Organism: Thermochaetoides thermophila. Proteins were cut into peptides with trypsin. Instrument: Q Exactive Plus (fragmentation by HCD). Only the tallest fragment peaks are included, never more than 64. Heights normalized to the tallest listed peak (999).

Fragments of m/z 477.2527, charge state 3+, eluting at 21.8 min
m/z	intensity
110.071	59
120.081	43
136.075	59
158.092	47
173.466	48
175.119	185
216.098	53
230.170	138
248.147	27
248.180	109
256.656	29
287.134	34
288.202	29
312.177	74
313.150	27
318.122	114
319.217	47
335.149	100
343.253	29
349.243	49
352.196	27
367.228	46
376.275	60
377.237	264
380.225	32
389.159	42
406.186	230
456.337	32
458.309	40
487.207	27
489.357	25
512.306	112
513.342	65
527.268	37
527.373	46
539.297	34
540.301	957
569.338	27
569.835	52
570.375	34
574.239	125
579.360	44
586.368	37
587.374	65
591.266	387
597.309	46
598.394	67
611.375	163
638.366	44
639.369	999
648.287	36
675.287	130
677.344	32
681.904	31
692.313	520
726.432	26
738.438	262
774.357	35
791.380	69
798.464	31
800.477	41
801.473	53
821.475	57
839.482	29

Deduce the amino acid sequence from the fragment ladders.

For the precursor at m/z 477.2527 in charge state 3+, the neutral mass is 1428.736 Da.

y series read C-terminus first; origin at water plus a proton (19.018):
y1 175.119: +156.101 = R
y2 335.149: +160.030 = C(+57.02)
y3 406.186: +71.037 = A
y5 591.266: +185.080 = a gap, perhaps A + N, or G + Q
y6 692.313: +101.047 = T
y7 791.380: +99.067 = V
Remainder from the last y ion to MH+: 638.36 = residues not identified by this step

b ions in order from the N-terminus, measured from a proton (1.007):
b1 377.237: +376.230 = F with the terminal +229.16
b2 540.301: +163.064 = Y
b3 639.369: +99.068 = V
b4 738.438: +99.069 = V
b5 839.482: +101.044 = T

What the steps support is [TMT6plex]-FYVVT<gap 185.080>AC[Carbamidomethyl]R; they leave the rest open.

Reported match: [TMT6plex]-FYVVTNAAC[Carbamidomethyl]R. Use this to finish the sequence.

NA weighs 185.080, for the gap of 185.080.
Its calculated mass is 1428.739 Da, and the precursor gives 1428.736.

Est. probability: 99%
Fragment assignments: 175.12: y1, 335.15: y2, 406.19: y3, 591.27: y5, 692.31: y6, 791.38: y7, 377.24: b1, 540.30: b2, 639.37: b3, 738.44: b4, 839.48: b5, 158.09: y1-17, 318.12: y2-17, 389.16: y3-17, 574.24: y5-17, 675.29: y6-17, 774.36: y7-17, 821.48: b5-18, 349.24: a1, 512.31: a2, 611.38: a3, 216.10: internal-TN, 287.13: internal-TNA, 120.08: immonium F, 136.08: immonium Y, 230.17: intact tag